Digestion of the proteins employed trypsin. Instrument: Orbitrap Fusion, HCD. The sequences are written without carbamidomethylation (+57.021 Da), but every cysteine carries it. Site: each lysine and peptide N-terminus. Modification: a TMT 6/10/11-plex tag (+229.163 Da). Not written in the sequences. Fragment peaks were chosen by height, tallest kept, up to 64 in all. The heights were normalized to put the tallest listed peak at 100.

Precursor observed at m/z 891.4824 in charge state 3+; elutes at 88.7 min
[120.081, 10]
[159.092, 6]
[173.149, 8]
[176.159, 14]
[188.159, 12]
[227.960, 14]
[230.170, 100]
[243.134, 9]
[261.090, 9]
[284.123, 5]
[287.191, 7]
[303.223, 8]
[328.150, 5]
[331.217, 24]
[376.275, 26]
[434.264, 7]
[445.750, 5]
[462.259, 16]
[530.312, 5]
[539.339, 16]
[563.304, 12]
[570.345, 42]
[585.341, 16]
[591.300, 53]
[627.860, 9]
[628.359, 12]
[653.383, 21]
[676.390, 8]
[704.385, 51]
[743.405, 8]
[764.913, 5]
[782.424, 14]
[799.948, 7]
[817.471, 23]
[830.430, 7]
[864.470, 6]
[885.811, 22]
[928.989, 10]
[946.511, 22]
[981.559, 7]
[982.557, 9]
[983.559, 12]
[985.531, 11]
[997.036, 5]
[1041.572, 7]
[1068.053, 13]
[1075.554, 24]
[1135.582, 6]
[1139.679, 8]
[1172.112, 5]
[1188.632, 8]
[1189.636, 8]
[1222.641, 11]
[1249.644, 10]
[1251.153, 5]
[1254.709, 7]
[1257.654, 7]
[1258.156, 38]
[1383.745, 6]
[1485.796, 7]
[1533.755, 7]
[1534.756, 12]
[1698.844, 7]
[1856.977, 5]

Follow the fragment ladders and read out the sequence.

From precursor m/z 891.4824 and charge 3+, the neutral mass comes to 2671.425 Da.

With water plus a proton (19.018) as the starting point, the y ladder from the C-terminus reads:
y1 376.275: +357.257 = K(+229.16)
y2 539.339: +163.064 = Y
y3 653.383: +114.044 = N
y4 782.424: +129.041 = E
y5 1139.679: +357.255 = K(+229.16)
y6 1254.709: +115.030 = D
y7 1383.745: +129.036 = E
Subtract the last y ion from the whole peptide (MH+): 1288.69 = an open gap

b series | from N-terminus | start H+ (1.007):
b1 331.217: +330.210 = T with the terminal +229.16
b2 462.259: +131.042 = M
b3 591.300: +129.041 = E
b4 704.385: +113.085 = L/I
b5 817.471: +113.086 = L/I
b6 946.511: +129.040 = E
b7 1075.554: +129.043 = E
b8 1188.632: +113.078 = L/I
b? 1533.755: +345.123 = an open gap

From b 1188.632, y 1383.745 and the neutral mass: 101.06 = T

The peptide TMELIEELTEDKENYK is the match, with a theoretical mass of 2671.423 Da. Telling L from I takes more than these masses.

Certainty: firm
Assigned peaks: y1+ 376.275, y2+ 539.339, y3+ 653.383, y4+ 782.424, y5+ 1139.679, y5++ 570.345, y6+ 1254.709, y6++ 627.860, y7+ 1383.745, y13++ 1041.572, b1+ 331.217, b2+ 462.259, b3+ 591.300, b4+ 704.385, b5+ 817.471, b6+ 946.511, b7+ 1075.554, b8+ 1188.632, b11+ 1533.755, a1+ 303.223, a2+ 434.264, a3+ 563.304, a4+ 676.390, p-NH3+++ 885.811, int(EL) 243.134, int(ME) 261.090, cleaved tag 230.170, y6++ isotope 628.359, b8+ isotope 1189.636, b11+ isotope 1534.756